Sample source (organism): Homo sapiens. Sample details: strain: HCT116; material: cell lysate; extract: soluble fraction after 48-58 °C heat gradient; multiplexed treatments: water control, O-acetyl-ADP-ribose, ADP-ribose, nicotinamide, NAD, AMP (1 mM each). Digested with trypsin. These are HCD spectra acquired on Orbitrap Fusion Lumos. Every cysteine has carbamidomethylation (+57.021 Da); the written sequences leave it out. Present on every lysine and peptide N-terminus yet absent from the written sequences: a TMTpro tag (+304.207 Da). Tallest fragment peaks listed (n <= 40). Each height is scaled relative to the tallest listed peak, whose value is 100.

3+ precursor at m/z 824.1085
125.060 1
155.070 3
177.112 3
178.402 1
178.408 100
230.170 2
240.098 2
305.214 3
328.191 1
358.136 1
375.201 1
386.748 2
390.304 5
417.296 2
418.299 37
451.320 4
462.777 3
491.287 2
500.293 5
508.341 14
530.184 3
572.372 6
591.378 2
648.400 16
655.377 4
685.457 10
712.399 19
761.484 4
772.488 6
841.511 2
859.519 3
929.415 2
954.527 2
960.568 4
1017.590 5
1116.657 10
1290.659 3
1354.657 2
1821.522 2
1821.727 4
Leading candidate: IPGISSTGVGDGGNELGM[+15.9949]GK, almost certain, 99%
Mods: oxidation on M18
Molecular formula: C92[13C]14H178N24[15N]4O36S
Calculated mass: 2469.3030 Da
Precursor mass error: +0.3 ppm
Bond coverage: 13 of 19
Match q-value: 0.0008
Fragment matches: 418.299 (b1) | 712.399 (y4) | 648.400 (y4-CH4SO) | 508.341 (y2) | 685.457 (b4) | 1116.657 (b9) | 572.372 (b3) | 772.488 (b5) | 390.304 (a1) | 1017.590 (b8) | 451.320 (y1) | 761.484 (y5-CH4SO) | 960.568 (b7) | 655.377 (y3) | 305.214 (intact tag) | 1290.659 (y11-CH4SO) | 859.519 (b6) | 591.378 (y3-CH4SO) | 954.527 (y6) | 1354.657 (y11) | 841.511 (b6-H2O) | 328.191 (y3²⁺) | 358.136 (internal-GGNE)